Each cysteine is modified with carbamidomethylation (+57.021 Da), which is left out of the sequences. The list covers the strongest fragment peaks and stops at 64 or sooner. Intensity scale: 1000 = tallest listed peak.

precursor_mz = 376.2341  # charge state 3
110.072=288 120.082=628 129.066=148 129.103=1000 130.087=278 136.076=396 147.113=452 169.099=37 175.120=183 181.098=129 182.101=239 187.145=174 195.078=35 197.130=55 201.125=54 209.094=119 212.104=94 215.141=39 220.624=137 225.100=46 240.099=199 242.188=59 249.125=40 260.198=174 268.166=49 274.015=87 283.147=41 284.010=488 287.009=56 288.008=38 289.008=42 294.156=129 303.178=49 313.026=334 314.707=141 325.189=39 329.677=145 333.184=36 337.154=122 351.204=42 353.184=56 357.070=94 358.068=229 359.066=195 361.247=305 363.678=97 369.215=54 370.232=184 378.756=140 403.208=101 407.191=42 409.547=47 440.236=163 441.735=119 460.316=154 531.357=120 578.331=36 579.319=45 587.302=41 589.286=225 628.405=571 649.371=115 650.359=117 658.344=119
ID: QQ(deam)IKPAVTIK 0.70 / Q(deam)QIKPAVTIK 0.25
These differ only in where the modification sits.
Protein match: COMM domain-containing protein 2 (COMMD2, Q86X83)
Annotation for the first candidate:
* 129.103 = y1-H2O
* 130.087 = y1-NH3
* 147.113 = y1
* 240.099 = b2-H2O
* 242.188 = y2-H2O
* 260.198 = y2
* 268.166 = int. PAV
* 314.707 = y6^2
* 325.189 = b6-H2O^2
* 353.184 = b3-H2O
* 361.247 = y3
* 369.215 = int. PAVT
* 370.232 = p-H2O^3
* 378.756 = y7^2
* 460.316 = y4
* 531.357 = y5
* 578.331 = b5-H2O
* 579.319 = b5-NH3
* 628.405 = y6
* 649.371 = b6-H2O
* 650.359 = b6-NH3

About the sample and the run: The sample was obtained from Homo sapiens. The protease used was trypsin. Fragmentation mode: HCD.